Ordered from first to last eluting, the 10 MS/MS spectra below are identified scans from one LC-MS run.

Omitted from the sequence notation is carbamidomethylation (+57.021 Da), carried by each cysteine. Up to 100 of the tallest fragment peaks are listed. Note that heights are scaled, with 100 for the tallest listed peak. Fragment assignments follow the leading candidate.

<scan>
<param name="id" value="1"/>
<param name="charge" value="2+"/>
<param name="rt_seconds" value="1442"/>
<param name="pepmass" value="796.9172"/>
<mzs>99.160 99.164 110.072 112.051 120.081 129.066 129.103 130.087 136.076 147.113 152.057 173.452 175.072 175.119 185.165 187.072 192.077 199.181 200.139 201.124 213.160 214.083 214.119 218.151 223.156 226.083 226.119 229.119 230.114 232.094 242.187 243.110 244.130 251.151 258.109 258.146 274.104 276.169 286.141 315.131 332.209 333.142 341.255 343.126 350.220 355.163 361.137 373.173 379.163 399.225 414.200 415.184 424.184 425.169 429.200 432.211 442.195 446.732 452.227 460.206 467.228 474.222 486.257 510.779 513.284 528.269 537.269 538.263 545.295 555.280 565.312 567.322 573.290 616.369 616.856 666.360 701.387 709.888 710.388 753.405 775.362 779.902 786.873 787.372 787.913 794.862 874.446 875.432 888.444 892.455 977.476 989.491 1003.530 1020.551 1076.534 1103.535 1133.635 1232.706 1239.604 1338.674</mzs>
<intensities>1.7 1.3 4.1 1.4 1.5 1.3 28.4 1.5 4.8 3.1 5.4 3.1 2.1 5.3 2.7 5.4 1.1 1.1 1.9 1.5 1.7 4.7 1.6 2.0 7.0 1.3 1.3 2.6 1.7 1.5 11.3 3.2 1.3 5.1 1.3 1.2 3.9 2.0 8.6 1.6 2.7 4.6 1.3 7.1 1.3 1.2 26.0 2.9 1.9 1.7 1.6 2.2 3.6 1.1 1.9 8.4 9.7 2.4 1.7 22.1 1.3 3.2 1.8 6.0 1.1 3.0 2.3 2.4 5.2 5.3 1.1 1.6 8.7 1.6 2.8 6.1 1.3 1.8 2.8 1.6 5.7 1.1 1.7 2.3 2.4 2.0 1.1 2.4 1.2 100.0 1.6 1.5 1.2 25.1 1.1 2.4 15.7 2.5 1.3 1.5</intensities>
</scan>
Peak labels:
y1+	175.119
y3+	452.227
y4+	565.312
y5+	666.360
y7+	892.455
y7++	446.732
y8+	1020.551
y8++	510.779
y9+	1133.635
y9++	567.322
y10+	1232.706
y10++	616.856
y12++	709.888
y13++	753.405
b2+	175.072
b3+	232.094
b4+	361.137
b5+	460.206
b6+	573.290
b7+	701.387
y7-H2O+	874.446
y7-NH3+	875.432
y8-NH3+	1003.530
b3-H2O+	214.083
b4-H2O+	343.126
b5-H2O+	442.195
b6-H2O+	555.280
a4+	333.142
a5+	432.211
a6+	545.295
precursor-H2O++	787.913
int(VL-CO)	185.165
int(GE)	187.072
int(EV-CO)	201.124
int(VL)	213.160
int(EV)	229.119
int(LK)	242.187
int(SGE)	274.104
int(GEV)	286.141
int(VLK)	341.255
int(SGEV)	373.173
int(GEVL)	399.225
Imm-Y	136.076
y12++ M+1	710.388
Top hit: SSGEVLKPETINYR - 99%
Precursor mass error: -0.5 ppm
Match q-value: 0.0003

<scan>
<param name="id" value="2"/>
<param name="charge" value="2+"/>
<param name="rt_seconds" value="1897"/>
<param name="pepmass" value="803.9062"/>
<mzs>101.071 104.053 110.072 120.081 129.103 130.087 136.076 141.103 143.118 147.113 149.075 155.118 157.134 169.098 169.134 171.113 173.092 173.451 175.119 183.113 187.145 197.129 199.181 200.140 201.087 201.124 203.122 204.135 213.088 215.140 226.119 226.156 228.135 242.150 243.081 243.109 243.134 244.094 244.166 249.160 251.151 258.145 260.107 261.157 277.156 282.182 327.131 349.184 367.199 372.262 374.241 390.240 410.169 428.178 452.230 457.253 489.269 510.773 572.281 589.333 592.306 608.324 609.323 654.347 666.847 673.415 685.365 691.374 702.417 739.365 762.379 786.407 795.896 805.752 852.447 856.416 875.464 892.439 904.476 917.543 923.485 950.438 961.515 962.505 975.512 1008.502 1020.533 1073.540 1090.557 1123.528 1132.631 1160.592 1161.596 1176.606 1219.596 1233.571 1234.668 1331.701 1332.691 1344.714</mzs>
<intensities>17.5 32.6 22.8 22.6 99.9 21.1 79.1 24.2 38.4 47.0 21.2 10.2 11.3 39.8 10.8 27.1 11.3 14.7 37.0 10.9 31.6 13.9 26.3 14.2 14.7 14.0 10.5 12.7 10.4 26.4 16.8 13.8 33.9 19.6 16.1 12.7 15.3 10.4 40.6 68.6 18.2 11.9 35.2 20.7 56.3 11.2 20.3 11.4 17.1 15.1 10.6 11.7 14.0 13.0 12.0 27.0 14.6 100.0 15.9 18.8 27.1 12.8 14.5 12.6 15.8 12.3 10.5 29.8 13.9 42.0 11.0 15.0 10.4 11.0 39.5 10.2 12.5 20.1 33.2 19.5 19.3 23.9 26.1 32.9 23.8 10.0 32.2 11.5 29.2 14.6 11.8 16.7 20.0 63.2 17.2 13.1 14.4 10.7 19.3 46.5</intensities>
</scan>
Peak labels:
y1+	147.113
y2+	261.157
y3+	374.241
y4+	489.269
y9+	1008.502
y10+	1123.528
b8+	856.416
b11+	1233.571
y1-H2O+	129.103
y1-NH3+	130.087
y11-NH3+	1219.596
b2-NH3+	226.119
Imm-Q	101.071
Imm-Y	136.076
Top hit: KNQIDAADYVDLNK - 90%
Precursor mass error: -1.2 ppm
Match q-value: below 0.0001

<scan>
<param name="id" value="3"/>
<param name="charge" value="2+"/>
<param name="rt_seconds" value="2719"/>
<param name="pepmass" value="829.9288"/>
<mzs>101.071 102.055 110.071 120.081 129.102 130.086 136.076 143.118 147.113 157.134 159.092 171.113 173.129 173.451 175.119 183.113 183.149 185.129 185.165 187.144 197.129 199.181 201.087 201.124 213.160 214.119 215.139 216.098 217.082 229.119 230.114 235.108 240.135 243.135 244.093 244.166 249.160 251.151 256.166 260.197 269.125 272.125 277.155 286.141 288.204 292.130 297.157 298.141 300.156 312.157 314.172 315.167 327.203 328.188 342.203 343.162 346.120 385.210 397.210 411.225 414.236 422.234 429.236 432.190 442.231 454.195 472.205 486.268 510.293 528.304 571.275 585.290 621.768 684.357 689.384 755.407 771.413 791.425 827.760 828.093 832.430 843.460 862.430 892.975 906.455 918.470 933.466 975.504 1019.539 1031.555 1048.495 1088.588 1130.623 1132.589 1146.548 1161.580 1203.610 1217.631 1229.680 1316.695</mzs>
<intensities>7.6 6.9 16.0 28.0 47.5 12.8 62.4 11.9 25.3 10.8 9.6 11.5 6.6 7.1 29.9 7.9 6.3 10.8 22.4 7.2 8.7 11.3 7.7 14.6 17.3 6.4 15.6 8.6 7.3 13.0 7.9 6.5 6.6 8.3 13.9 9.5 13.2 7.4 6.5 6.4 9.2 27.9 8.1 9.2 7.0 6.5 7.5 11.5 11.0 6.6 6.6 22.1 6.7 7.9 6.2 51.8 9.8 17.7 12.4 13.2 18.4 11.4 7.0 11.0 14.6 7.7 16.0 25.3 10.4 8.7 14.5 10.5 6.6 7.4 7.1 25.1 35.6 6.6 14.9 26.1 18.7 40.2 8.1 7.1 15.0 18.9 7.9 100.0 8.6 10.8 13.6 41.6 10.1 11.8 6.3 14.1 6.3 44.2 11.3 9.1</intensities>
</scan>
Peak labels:
y1+	175.119
y7+	771.413
y9+	975.504
y10+	1088.588
y11+	1217.631
y12+	1316.695
b3+	272.125
b4+	343.162
b5+	442.231
b6+	571.275
b7+	684.357
a2+	129.102
a4+	315.167
a5+	414.236
int(GDA)	244.093
int(GPN)	269.125
int(DAV)	286.141
int(AVE)	300.156
int(VEI)	342.203
Imm-Q	101.071
Imm-E	102.055
Imm-F	120.081
Top hit: VGDAVEIFGPNASVQR - 90%
Precursor mass error: +0.4 ppm
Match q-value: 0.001

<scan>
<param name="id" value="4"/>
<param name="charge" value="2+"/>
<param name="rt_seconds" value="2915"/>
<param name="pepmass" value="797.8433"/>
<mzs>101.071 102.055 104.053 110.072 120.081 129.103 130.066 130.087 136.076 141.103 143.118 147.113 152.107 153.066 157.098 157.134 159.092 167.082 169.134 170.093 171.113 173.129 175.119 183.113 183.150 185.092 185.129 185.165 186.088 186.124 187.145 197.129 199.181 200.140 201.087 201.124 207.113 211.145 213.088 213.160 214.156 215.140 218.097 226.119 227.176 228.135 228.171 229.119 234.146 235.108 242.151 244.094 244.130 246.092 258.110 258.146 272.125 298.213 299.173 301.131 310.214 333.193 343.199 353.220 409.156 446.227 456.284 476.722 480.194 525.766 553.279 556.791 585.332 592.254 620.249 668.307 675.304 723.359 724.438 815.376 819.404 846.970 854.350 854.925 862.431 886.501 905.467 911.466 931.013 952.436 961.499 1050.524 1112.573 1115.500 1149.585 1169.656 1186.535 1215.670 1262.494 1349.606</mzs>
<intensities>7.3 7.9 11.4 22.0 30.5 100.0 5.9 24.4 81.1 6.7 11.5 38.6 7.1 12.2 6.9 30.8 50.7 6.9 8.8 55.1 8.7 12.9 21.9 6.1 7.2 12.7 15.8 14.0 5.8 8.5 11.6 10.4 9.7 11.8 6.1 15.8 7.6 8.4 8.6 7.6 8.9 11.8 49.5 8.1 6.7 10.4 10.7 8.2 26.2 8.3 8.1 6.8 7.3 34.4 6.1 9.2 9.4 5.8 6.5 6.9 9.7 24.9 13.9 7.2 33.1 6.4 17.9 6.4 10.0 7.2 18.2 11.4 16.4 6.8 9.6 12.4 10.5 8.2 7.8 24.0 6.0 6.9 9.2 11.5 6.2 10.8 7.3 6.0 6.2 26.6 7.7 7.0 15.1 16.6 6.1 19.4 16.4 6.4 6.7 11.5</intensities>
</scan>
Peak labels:
y1+	147.113
y2+	333.193
y4+	553.279
y5+	668.307
y6+	815.376
y7+	952.436
y7++	476.722
y8+	1115.500
y9+	1186.535
y10+	1349.606
y10++	675.304
b2+	246.092
b3+	409.156
b4+	480.194
b10+	1262.494
y1-H2O+	129.103
y1-NH3+	130.087
a2+	218.097
Imm-M	104.053
Imm-H	110.072
Imm-F	120.081
Imm-Y	136.076
Imm-W	159.092
Top hit: NMYAYHFDGYWK - 99%
Precursor mass error: +0.6 ppm
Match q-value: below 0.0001

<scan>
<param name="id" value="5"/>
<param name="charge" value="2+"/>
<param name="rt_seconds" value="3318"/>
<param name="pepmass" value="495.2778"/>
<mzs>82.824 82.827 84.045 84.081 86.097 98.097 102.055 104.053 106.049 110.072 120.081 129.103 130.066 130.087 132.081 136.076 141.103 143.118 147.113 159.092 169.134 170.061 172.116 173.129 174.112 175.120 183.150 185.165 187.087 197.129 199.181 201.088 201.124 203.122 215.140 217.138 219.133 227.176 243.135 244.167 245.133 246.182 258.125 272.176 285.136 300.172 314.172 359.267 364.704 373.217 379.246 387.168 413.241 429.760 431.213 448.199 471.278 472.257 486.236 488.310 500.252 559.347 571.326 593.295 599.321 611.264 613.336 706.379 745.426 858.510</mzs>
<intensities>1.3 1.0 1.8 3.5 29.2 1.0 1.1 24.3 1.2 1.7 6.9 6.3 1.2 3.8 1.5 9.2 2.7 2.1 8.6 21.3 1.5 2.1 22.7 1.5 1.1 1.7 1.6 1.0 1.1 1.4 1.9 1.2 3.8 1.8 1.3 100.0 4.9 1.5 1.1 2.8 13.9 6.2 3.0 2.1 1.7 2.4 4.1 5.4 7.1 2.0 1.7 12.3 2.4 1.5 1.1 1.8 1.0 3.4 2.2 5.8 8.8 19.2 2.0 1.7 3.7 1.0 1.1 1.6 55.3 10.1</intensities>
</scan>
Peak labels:
y1+	147.113
y2+	246.182
y3+	359.267
y4+	488.310
y5+	559.347
y6+	745.426
y6++	373.217
y7+	858.510
y7++	429.760
b2+	245.133
b3+	431.213
y1-H2O+	129.103
y1-NH3+	130.087
y4-NH3+	471.278
y6-NH3++	364.704
a2+	217.138
int(AE)	201.088
int(EI-CO)	215.140
int(EI)	243.135
int(WA)	258.125
int(LW-CO)	272.176
int(LW)	300.172
int(AEI)	314.172
int(WAE)	387.168
int(AEIV)	413.241
int(LWAE)	500.252
Imm-E-H2O	84.045
Imm-K-NH3	84.081
Imm-L/I	86.097
Imm-E	102.055
Imm-M	104.053
Imm-W	159.092
Top hit: MLWAEIVK - 99%
Precursor mass error: -0.5 ppm
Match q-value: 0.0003

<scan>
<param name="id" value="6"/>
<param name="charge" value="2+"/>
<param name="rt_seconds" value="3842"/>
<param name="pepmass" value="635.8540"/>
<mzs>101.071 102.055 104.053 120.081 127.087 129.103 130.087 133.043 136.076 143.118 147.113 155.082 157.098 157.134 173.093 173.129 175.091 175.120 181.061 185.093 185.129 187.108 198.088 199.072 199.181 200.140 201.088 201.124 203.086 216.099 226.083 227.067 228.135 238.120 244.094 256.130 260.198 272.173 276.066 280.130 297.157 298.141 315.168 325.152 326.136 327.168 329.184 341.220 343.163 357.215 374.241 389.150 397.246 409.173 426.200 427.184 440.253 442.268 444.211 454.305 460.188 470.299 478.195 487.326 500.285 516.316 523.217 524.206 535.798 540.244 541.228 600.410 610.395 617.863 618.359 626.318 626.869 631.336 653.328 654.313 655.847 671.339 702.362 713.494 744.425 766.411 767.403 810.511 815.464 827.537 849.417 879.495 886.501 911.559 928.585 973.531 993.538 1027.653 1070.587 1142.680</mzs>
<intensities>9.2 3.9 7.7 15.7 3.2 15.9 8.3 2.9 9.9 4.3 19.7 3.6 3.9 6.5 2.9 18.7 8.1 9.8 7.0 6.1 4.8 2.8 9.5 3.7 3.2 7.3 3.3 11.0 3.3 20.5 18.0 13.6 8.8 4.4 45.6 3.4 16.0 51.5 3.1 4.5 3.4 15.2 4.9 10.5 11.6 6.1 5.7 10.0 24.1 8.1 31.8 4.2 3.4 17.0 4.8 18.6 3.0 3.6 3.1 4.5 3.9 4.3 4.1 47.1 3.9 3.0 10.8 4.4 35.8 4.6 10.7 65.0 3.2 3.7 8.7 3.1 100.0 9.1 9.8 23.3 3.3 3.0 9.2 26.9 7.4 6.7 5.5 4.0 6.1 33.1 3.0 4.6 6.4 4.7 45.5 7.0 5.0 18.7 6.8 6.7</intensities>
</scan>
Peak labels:
y1+	175.120
y4+	516.316
y5+	631.336
y6+	744.425
y7+	815.464
y8+	886.501
y9+	973.531
y10+	1070.587
y10++	535.798
b2+	201.124
a2+	173.129
Top hit: SLPSAAIDLLDR - 90%
Precursor mass error: +0.5 ppm
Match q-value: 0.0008
Another precursor seems to contribute: QDVTNIILNLK, charge 2, m/z 635.87; its peaks: y1+ 147.113, b2+ 244.094, y2+ 260.198, b3+ 343.163, y3+ 374.241, b4+ 444.211, y4+ 487.326, y5+ 600.410, b6+ 671.339, y6+ 713.494, y7+ 827.537, y8+ 928.585, y9+ 1027.653, y10+ 1142.680

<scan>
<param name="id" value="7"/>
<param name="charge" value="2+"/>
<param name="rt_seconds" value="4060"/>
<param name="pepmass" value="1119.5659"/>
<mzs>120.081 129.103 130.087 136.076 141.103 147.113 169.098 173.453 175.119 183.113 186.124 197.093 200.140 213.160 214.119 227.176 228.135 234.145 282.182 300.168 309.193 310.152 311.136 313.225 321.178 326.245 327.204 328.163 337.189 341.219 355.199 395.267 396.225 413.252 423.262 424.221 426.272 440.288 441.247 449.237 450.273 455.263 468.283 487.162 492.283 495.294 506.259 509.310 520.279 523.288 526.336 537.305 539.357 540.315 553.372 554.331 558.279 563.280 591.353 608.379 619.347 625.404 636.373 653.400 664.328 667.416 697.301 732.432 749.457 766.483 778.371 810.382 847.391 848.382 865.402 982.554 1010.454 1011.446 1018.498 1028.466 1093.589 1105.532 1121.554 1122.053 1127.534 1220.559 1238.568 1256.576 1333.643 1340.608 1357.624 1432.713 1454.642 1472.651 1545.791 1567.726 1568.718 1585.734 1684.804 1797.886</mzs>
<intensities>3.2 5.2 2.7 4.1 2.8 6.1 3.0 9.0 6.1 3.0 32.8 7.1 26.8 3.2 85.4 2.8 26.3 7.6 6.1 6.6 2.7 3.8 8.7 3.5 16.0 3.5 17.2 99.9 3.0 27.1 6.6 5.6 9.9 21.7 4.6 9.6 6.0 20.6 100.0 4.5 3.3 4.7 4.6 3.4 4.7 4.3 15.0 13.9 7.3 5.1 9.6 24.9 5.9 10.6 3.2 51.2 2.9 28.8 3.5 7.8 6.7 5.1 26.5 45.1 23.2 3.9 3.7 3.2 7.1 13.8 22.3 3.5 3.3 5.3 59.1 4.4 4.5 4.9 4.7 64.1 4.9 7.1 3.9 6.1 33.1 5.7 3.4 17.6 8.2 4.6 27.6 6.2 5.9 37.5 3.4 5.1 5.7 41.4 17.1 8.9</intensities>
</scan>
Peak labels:
y1+	147.113
y2+	234.145
y3+	321.178
y4+	449.237
y5+	506.259
y6+	563.280
y7+	664.328
y8+	778.371
y9+	865.402
y10+	1028.466
y11+	1127.534
y12+	1256.576
y13+	1357.624
y14+	1472.651
y15+	1585.734
y16+	1684.804
y17+	1797.886
b2+	214.119
b3+	328.163
b4+	441.247
b5+	554.331
b6+	653.400
b7+	766.483
b9+	982.554
y1-H2O+	129.103
y1-NH3+	130.087
y9-H2O+	847.391
y9-NH3+	848.382
y10-H2O+	1010.454
y10-NH3+	1011.446
y12-H2O+	1238.568
y13-NH3+	1340.608
y14-H2O+	1454.642
y15-H2O+	1567.726
y15-NH3+	1568.718
b2-NH3+	197.093
b3-H2O+	310.152
b3-NH3+	311.136
b4-NH3+	424.221
b5-NH3+	537.305
b6-NH3+	636.373
b7-NH3+	749.457
b10-H2O+	1093.589
a2+	186.124
a3+	300.168
a4+	413.252
a5+	526.336
a6+	625.404
int(NI-CO)	200.140
int(LV)	213.160
int(IL)	227.176
int(NI)	228.135
int(ILV)	326.245
int(VNI)	327.204
int(NIL)	341.219
int(VNIL)	440.288
Imm-Y	136.076
Top hit: NVNILVLDTEVYSNTGGQSSK - 99%
Precursor mass error: -0.1 ppm
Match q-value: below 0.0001

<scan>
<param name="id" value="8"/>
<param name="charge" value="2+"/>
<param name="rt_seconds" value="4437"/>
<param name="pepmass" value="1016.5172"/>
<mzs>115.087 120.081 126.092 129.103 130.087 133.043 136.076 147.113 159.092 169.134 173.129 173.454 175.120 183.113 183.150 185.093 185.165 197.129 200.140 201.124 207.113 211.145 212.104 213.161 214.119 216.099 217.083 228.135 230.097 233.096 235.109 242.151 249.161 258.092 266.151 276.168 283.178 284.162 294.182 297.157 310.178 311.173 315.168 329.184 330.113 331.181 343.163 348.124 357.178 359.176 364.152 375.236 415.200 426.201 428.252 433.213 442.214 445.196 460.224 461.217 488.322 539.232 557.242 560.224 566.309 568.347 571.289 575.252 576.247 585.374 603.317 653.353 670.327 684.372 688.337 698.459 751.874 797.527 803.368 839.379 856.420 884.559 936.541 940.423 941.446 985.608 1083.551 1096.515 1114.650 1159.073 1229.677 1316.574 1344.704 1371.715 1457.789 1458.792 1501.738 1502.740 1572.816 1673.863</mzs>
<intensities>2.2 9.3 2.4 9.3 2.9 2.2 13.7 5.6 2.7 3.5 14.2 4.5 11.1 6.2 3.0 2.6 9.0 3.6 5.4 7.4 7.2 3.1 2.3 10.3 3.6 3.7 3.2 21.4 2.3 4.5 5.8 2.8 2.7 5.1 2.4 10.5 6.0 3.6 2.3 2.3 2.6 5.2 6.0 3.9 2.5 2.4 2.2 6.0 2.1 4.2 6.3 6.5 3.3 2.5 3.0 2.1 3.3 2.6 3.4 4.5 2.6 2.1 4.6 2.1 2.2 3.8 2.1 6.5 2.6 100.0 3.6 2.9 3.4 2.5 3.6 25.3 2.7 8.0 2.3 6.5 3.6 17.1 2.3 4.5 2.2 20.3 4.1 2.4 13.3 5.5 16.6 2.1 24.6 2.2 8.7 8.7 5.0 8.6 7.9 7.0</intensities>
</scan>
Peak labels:
y1+	175.120
y2+	276.168
y3+	375.236
y4+	488.322
y5+	585.374
y6+	698.459
y7+	797.527
y8+	884.559
y9+	985.608
y10+	1114.650
y11+	1229.677
y12+	1344.704
y13+	1457.789
y14+	1572.816
y15+	1673.863
b3+	228.135
b4+	359.176
b5+	460.224
b6+	575.252
b7+	688.337
b8+	803.368
y5-NH3+	568.347
b5-H2O+	442.214
b6-H2O+	557.242
b7-H2O+	670.327
b13-H2O+	1316.574
a3+	200.140
a4+	331.181
int(VT-CO)	173.129
int(VT-H2O)	183.113
int(IP-CO)	183.150
int(VI-CO)	185.165
int(VT)	201.124
int(IP)	211.145
int(VI)	213.161
int(TD)	217.083
int(MT)	233.096
int(MTD-H2O)	330.113
int(MTD)	348.124
int(TDLD)	445.196
y13+ M+1	1458.792
Top hit: AGVMTDLDDETSVIPLVTR - 99%
Precursor mass error: +0.2 ppm
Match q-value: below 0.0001

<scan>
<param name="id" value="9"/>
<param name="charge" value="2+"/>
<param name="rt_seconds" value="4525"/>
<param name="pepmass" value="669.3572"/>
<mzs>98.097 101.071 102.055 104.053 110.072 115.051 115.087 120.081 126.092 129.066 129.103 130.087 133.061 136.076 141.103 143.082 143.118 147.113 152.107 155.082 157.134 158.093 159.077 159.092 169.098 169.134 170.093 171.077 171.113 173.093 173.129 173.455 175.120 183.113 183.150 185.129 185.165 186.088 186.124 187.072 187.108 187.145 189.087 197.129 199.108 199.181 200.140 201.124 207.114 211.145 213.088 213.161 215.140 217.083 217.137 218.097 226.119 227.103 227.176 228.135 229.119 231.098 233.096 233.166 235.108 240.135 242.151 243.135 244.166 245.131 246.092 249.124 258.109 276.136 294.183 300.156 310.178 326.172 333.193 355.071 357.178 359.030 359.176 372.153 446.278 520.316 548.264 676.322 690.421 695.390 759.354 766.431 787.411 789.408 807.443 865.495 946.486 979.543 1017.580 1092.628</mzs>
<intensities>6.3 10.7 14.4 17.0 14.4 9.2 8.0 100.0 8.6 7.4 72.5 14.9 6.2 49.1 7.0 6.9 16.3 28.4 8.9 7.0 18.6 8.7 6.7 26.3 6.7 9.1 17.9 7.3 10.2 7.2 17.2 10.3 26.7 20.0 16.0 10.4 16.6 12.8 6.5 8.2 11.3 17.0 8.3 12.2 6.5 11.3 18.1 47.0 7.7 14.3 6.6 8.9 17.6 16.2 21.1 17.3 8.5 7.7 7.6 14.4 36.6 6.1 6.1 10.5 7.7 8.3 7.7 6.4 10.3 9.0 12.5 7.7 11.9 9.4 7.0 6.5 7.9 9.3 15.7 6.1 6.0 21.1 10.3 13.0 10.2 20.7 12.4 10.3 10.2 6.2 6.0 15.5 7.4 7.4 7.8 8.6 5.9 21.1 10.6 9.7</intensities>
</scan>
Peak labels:
y1+	175.120
y5+	695.390
y6+	766.431
y7+	865.495
y8+	979.543
y9+	1092.628
b2+	246.092
b3+	359.176
y1-NH3+	158.093
a2+	218.097
Imm-M	104.053
Imm-Y	136.076
Top hit: NMINVAYLIMR - 90%
Precursor mass error: +0.2 ppm
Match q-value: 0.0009

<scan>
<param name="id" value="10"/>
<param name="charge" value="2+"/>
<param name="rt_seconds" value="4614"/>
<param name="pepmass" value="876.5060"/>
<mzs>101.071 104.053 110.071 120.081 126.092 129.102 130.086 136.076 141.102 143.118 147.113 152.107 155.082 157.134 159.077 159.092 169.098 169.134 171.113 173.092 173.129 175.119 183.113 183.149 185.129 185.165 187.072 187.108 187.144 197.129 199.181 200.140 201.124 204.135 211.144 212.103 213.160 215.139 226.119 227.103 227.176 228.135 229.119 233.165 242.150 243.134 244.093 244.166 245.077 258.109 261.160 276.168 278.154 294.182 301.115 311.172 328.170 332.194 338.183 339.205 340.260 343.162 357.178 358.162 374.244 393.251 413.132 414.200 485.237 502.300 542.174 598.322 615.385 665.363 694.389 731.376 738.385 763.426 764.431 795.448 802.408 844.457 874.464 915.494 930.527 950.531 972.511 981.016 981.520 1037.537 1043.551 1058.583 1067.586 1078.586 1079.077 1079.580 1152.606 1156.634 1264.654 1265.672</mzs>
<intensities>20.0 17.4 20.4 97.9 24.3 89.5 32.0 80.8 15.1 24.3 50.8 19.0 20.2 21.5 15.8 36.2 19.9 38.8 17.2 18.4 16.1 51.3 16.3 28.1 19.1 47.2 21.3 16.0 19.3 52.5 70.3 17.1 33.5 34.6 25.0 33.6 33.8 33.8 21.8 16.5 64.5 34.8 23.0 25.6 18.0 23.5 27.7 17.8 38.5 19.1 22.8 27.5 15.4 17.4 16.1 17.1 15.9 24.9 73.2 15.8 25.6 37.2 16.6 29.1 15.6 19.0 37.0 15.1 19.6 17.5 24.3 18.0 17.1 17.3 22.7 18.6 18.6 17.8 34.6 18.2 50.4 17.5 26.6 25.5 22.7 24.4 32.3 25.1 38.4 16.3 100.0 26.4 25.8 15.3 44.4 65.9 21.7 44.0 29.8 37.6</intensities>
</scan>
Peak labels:
y1+	147.113
y2+	204.135
y4+	332.194
y8+	795.448
y11+	1152.606
y14++	763.426
b2+	227.176
b3+	340.260
y1-H2O+	129.102
y1-NH3+	130.086
y2-NH3+	187.108
a2+	199.181
Imm-H	110.071
Imm-F	120.081
Top hit: IILFIDEIHNLVGAGK - 99%
Precursor mass error: -0.4 ppm
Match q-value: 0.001

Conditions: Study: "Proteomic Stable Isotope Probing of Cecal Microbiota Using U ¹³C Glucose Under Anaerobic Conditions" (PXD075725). The sample: organism: mouse cecal microbiota; treatment: 100% U-13C glucose labelling; medium: deoxygenated M9 medium with 0.3 g/L sodium thioglycolate; setting: anaerobic incubation. Digestion was done with trypsin. The mass spectrometer used was Orbitrap Fusion Lumos, with HCD as the fragmentation method.